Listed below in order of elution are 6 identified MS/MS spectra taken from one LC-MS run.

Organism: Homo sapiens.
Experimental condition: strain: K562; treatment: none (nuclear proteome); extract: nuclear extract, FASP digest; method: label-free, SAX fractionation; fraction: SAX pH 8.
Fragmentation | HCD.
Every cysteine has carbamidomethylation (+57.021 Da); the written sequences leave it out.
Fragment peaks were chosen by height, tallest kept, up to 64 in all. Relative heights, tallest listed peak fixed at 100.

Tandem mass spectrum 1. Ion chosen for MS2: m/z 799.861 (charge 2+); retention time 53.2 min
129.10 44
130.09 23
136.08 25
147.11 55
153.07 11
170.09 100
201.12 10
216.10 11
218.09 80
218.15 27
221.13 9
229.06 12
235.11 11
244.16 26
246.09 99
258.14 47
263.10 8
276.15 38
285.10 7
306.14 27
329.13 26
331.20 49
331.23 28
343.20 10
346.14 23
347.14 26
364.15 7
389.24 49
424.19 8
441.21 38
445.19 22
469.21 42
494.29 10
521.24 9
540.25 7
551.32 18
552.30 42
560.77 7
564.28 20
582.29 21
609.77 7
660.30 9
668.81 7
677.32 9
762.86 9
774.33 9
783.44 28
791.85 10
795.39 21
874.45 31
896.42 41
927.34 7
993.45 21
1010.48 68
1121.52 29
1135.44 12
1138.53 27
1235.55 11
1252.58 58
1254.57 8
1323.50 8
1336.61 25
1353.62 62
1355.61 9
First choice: NMTNQNTNEYLEK [firm, 99%]
Formula: C65H103N19O26S | Intensity explained: 52% | Backbone bonds with an ion: 9 of 12 | Protein match: Histone deacetylase 1 (HDAC1, Q13547) | Taxon: Homo sapiens
Fragment matches:
129.10 44 y1-H2O
130.09 23 y1-NH3
136.08 25 imm(Y)
147.11 55 y1
153.07 11 ?
170.09 100 ?
201.12 10 ?
216.10 11 int. TN
218.09 80 a2
218.15 27 ?
221.13 9 ?
229.06 12 b2-NH3
235.11 11 ?
244.16 26 ?
246.09 99 b2
258.14 47 y2-H2O
263.10 8 ?
276.15 38 y2
285.10 7 ?
306.14 27 ?
329.13 26 b3-H2O
331.20 49 ?
331.23 28 ?
343.20 10 ?
346.14 23 ?
347.14 26 b3
364.15 7 ?
389.24 49 y3
424.19 8 ?
441.21 38 ?
445.19 22 ?
469.21 42 ?
494.29 10 ?
521.24 9 ?
540.25 7 ?
551.32 18 ?
552.30 42 y4
560.77 7 y9-H2O++
564.28 20 ?
582.29 21 ?
609.77 7 ?
660.30 9 ?
668.81 7 y11-NH3++
677.32 9 y11++
762.86 9 ?
774.33 9 ?
783.44 28 ?
791.85 10 ?
795.39 21 y6
874.45 31 ?
896.42 41 ?
927.34 7 ?
993.45 21 y8-NH3
1010.48 68 y8
1121.52 29 ?
1135.44 12 ?
1138.53 27 y9
1235.55 11 y10-NH3
1252.58 58 y10
1254.57 8 ?
1323.50 8 ?
1336.61 25 ?
1353.62 62 y11
1355.61 9 ?

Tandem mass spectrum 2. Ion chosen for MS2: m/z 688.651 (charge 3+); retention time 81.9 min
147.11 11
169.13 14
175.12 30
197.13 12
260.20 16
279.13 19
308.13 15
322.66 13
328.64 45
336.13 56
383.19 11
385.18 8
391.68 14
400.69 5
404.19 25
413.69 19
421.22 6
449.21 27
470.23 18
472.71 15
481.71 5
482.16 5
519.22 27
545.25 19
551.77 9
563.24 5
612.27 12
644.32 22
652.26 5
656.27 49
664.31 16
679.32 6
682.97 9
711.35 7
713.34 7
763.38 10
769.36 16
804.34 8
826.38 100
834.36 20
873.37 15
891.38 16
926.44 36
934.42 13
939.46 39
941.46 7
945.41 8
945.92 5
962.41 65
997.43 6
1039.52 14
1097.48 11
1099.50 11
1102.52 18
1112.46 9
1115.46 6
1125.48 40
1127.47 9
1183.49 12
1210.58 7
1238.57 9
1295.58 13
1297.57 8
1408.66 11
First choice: RVCEVCSAYLGLHDNDR [firm, 99%]
Formula: C84H134N28O29S2 | Intensity explained: 63% | Backbone bonds with an ion: 12 of 16
Fragment matches:
147.11 11 ?
169.13 14 ?
175.12 30 y1
197.13 12 ?
260.20 16 ?
279.13 19 ?
308.13 15 ?
322.66 13 b5++
328.64 45 y5++
336.13 56 ?
383.19 11 ?
385.18 8 y6++
391.68 14 ?
400.69 5 ?
404.19 25 y3
413.69 19 y7++
421.22 6 ?
449.21 27 ?
470.23 18 y8++
472.71 15 b8-H2O++
481.71 5 b8++
482.16 5 int. HDND
519.22 27 y4
545.25 19 b4
551.77 9 y9++
563.24 5 b9++
612.27 12 ?
644.32 22 b5
652.26 5 ?
656.27 49 y5
664.31 16 ?
679.32 6 ?
682.97 9 precursor-NH3+++
711.35 7 ?
713.34 7 ?
763.38 10 ?
769.36 16 y6
804.34 8 b6
826.38 100 y7
834.36 20 ?
873.37 15 b7-H2O
891.38 16 b7
926.44 36 ?
934.42 13 a8
939.46 39 y8
941.46 7 ?
945.41 8 b16++
945.92 5 ?
962.41 65 b8
997.43 6 ?
1039.52 14 ?
1097.48 11 a9
1099.50 11 ?
1102.52 18 y9
1112.46 9 ?
1115.46 6 ?
1125.48 40 b9
1127.47 9 ?
1183.49 12 ?
1210.58 7 ?
1238.57 9 b10
1295.58 13 b11
1297.57 8 ?
1408.66 11 b12

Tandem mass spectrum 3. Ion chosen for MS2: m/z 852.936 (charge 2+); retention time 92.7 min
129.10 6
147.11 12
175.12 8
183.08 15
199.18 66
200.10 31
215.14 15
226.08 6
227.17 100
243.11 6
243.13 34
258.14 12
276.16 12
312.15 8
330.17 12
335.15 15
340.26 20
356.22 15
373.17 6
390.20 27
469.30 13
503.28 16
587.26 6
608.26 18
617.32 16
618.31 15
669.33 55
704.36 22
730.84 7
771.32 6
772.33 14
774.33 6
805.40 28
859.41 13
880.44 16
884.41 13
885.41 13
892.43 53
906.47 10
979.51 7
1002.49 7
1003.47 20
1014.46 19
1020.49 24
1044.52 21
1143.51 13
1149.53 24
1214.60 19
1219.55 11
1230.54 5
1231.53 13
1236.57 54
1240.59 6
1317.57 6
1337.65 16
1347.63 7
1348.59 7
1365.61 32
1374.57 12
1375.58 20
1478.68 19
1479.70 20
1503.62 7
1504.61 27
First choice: LLLESEQSTSNLNEK [firm, 99%]
Formula: C71H121N19O29 | Intensity explained: 59% | Backbone bonds with an ion: 13 of 14 | Protein match: Double-strand-break repair protein rad21 homolog (RAD21, O60216) | Taxon: Homo sapiens
Fragment matches:
129.10 6 y1-H2O
147.11 12 y1
175.12 8 ?
183.08 15 ?
199.18 66 a2
200.10 31 ?
215.14 15 int. LE-CO
226.08 6 ?
227.17 100 b2
243.11 6 ?
243.13 34 int. LE
258.14 12 y2-H2O
276.16 12 y2
312.15 8 int. LES-H2O
330.17 12 int. LES
335.15 15 ?
340.26 20 b3
356.22 15 int. LLE
373.17 6 y3-NH3
390.20 27 y3
469.30 13 b4
503.28 16 y4
587.26 6 ?
608.26 18 ?
617.32 16 y5
618.31 15 ?
669.33 55 ?
704.36 22 y6
730.84 7 y13-H2O++
771.32 6 ?
772.33 14 ?
774.33 6 ?
805.40 28 y7
859.41 13 ?
880.44 16 ?
884.41 13 ?
885.41 13 ?
892.43 53 y8
906.47 10 ?
979.51 7 ?
1002.49 7 y9-H2O
1003.47 20 y9-NH3
1014.46 19 ?
1020.49 24 y9
1044.52 21 ?
1143.51 13 ?
1149.53 24 y10
1214.60 19 ?
1219.55 11 y11-NH3
1230.54 5 ?
1231.53 13 ?
1236.57 54 y11
1240.59 6 ?
1317.57 6 ?
1337.65 16 ?
1347.63 7 ?
1348.59 7 y12-NH3
1365.61 32 y12
1374.57 12 ?
1375.58 20 ?
1478.68 19 y13
1479.70 20 ?
1503.62 7 ?
1504.61 27 ?

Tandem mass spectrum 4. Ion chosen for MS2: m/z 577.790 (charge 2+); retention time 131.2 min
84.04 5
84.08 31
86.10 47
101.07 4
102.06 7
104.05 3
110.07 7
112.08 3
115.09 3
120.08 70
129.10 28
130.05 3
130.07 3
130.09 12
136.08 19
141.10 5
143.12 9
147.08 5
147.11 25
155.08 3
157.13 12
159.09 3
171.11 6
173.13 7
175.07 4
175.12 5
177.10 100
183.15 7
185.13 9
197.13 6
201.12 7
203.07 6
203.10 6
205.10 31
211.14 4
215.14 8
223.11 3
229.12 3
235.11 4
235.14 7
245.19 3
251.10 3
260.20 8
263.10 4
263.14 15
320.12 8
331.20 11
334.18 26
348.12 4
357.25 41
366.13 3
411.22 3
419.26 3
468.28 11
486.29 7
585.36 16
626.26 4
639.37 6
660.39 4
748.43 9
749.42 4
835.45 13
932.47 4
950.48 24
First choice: GFDSYVEPLK [firm, 99%]
Formula: C54H79N11O17 | Intensity explained: 77% | Backbone bonds with an ion: 8 of 9 | Protein match: Nuclear transcription factor Y subunit beta (NFYB, P25208) | Taxon: Homo sapiens
Fragment matches:
84.04 5 imm(E-H2O)
84.08 31 imm(K-NH3)
86.10 47 imm(L/I)
101.07 4 ?
102.06 7 imm(E)
104.05 3 ?
110.07 7 ?
112.08 3 ?
115.09 3 ?
120.08 70 imm(F)
129.10 28 y1-H2O
130.05 3 ?
130.07 3 ?
130.09 12 y1-NH3
136.08 19 imm(Y)
141.10 5 ?
143.12 9 ?
147.08 5 ?
147.11 25 y1
155.08 3 ?
157.13 12 ?
159.09 3 ?
171.11 6 ?
173.13 7 ?
175.07 4 int. DS-CO
175.12 5 ?
177.10 100 a2
183.15 7 int. PL-CO
185.13 9 ?
197.13 6 ?
201.12 7 int. VE-CO
203.07 6 int. DS
203.10 6 ?
205.10 31 b2
211.14 4 int. PL
215.14 8 ?
223.11 3 int. SY-CO
229.12 3 int. VE
235.11 4 int. FD-CO
235.14 7 int. YV-CO
245.19 3 ?
251.10 3 int. SY
260.20 8 y2
263.10 4 int. FD
263.14 15 int. YV
320.12 8 b3
331.20 11 ?
334.18 26 ?
348.12 4 int. DSY-H2O
357.25 41 y3
366.13 3 int. DSY
411.22 3 ?
419.26 3 ?
468.28 11 y4-H2O
486.29 7 y4
585.36 16 y5
626.26 4 ?
639.37 6 ?
660.39 4 ?
748.43 9 y6
749.42 4 ?
835.45 13 y7
932.47 4 y8-H2O
950.48 24 y8

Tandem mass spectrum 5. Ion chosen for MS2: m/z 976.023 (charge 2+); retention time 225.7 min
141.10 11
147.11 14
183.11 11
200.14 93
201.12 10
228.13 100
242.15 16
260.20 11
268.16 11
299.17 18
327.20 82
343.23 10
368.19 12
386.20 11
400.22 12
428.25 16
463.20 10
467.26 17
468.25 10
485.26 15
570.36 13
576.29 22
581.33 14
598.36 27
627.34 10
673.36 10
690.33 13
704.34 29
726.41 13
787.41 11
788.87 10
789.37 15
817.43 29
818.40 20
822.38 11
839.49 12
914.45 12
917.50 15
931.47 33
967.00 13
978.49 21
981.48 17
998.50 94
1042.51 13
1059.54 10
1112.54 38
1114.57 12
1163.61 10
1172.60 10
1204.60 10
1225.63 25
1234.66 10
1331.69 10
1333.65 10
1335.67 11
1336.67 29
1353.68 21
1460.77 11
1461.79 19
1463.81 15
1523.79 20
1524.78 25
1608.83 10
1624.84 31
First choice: NLVTGIQLNPNNHLQLY [firm, 99%]
Formula: C87H139N25O26 | Intensity explained: 66% | Backbone bonds with an ion: 10 of 16 | Protein match: WD repeat-containing protein 75 (WDR75, Q8IWA0) | Taxon: Homo sapiens
Fragment matches:
141.10 11 ?
147.11 14 ?
183.11 11 int. VT-H2O
200.14 93 a2
201.12 10 int. VT
228.13 100 b2
242.15 16 int. IQ
260.20 11 ?
268.16 11 ?
299.17 18 int. GIQ
327.20 82 b3
343.23 10 ?
368.19 12 ?
386.20 11 ?
400.22 12 int. TGIQ
428.25 16 b4
463.20 10 int. PNNH
467.26 17 b5-H2O
468.25 10 b5-NH3
485.26 15 b5
570.36 13 a6
576.29 22 int. PNNHL
581.33 14 b6-NH3
598.36 27 b6
627.34 10 ?
673.36 10 y5
690.33 13 ?
704.34 29 int. PNNHLQ
726.41 13 b7
787.41 11 y6
788.87 10 ?
789.37 15 ?
817.43 29 ?
818.40 20 ?
822.38 11 ?
839.49 12 b8
914.45 12 ?
917.50 15 ?
931.47 33 ?
967.00 13 ?
978.49 21 ?
981.48 17 y8-NH3
998.50 94 y8
1042.51 13 ?
1059.54 10 ?
1112.54 38 y9
1114.57 12 ?
1163.61 10 ?
1172.60 10 ?
1204.60 10 ?
1225.63 25 y10
1234.66 10 ?
1331.69 10 ?
1333.65 10 ?
1335.67 11 ?
1336.67 29 y11-NH3
1353.68 21 y11
1460.77 11 ?
1461.79 19 ?
1463.81 15 ?
1523.79 20 y13
1524.78 25 y13 M+1
1608.83 10 ?
1624.84 31 y14

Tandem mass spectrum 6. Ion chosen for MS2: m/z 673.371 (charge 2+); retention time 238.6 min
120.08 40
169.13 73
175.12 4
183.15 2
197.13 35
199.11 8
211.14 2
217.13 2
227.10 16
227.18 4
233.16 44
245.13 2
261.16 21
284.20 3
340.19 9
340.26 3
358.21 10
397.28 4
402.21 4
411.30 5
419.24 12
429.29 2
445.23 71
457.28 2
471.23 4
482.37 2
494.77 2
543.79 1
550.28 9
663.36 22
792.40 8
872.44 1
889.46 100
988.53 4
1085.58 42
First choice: FLPVPELMPFR [firm, 99%]
Formula: C66H100N14O14S | Intensity explained: 96% | Backbone bonds with an ion: 8 of 10 | Protein match: DNA-dependent protein kinase catalytic subunit (PRKDC, P78527) | Taxon: Homo sapiens
Fragment matches:
120.08 40 imm(F)
169.13 73 int. PV-CO
175.12 4 y1
183.15 2 int. LP-CO
197.13 35 int. PV
199.11 8 int. PE-CO
211.14 2 int. LP
217.13 2 ?
227.10 16 int. PE
227.18 4 ?
233.16 44 a2
245.13 2 int. LM
261.16 21 b2
284.20 3 ?
340.19 9 int. PEL
340.26 3 ?
358.21 10 b3
397.28 4 ?
402.21 4 y3-NH3
411.30 5 ?
419.24 12 y3
429.29 2 a4
445.23 71 y7++
457.28 2 b4
471.23 4 int. PELM
482.37 2 ?
494.77 2 y8++
543.79 1 ?
550.28 9 y4
663.36 22 y5
792.40 8 y6
872.44 1 y7-NH3
889.46 100 y7
988.53 4 y8
1085.58 42 y9